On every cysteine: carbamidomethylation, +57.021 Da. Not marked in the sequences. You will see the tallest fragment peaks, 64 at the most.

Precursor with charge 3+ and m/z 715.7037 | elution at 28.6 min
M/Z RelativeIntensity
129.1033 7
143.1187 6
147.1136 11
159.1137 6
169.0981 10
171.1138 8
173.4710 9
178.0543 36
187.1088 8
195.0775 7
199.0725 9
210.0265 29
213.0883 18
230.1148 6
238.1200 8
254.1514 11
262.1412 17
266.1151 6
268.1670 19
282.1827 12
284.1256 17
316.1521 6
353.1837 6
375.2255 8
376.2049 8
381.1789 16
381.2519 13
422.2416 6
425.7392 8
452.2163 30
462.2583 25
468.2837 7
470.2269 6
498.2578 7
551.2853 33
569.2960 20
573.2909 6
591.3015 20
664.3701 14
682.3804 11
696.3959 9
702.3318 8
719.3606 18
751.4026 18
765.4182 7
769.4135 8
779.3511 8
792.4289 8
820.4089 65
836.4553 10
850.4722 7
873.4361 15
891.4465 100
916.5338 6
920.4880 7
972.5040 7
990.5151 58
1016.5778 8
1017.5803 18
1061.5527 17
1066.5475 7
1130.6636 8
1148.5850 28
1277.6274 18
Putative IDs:
  ETAPAVLSVESAVATQESIDK (very strong, 99%)
Precursor error: +2.1 ppm
Explained intensity: 74%
Bonds covered: 16 of 20
Precursor neutral mass: 2144.089 Da
Identified fragments:
147.1136 y1 +K
262.1412 y2 +D
375.2255 y3 +I
462.2583 y4 +S
591.3015 y5 +E
719.3606 y6 +Q
820.4089 y7 +T
891.4465 y8 +A
990.5151 y9 +V
1061.5527 y10 +A
1148.5850 y11 +S
1277.6274 y12 +E
470.2269 b5
569.2960 b6 +V
682.3804 b7 +L
769.4135 b8 +S
129.1033 y1-H2O
573.2909 y5-H2O
702.3318 y6-NH3
873.4361 y8-H2O
972.5040 y9-H2O
213.0883 b2-H2O
284.1256 b3-H2O
381.1789 b4-H2O
452.2163 b5-H2O
551.2853 b6-H2O
664.3701 b7-H2O
751.4026 b8-H2O
850.4722 b9-H2O
1066.5475 b11-H2O
143.1187 int(AV-CO)
159.1137 int(SV-CO)
169.0981 int(AP)
171.1138 int(AV)
187.1088 int(SV)
230.1148 int(TQ)
268.1670 int(PAV)
316.1521 int(SVE)
381.2519 int(PAVL)
468.2837 int(PAVLS)

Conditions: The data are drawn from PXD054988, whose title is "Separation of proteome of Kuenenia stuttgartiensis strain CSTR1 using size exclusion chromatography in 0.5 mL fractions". Origin (species): Candidatus Kuenenia stuttgartensis. Recorded for this sample: run type: fraction series; strain: CSTR1; material: cell extract; extract: size exclusion fraction F3 (0.5 mL); fraction: F3. The protein sample was treated with trypsin for digestion. Mass spectrometer: Orbitrap Fusion. Fragmentation method: HCD.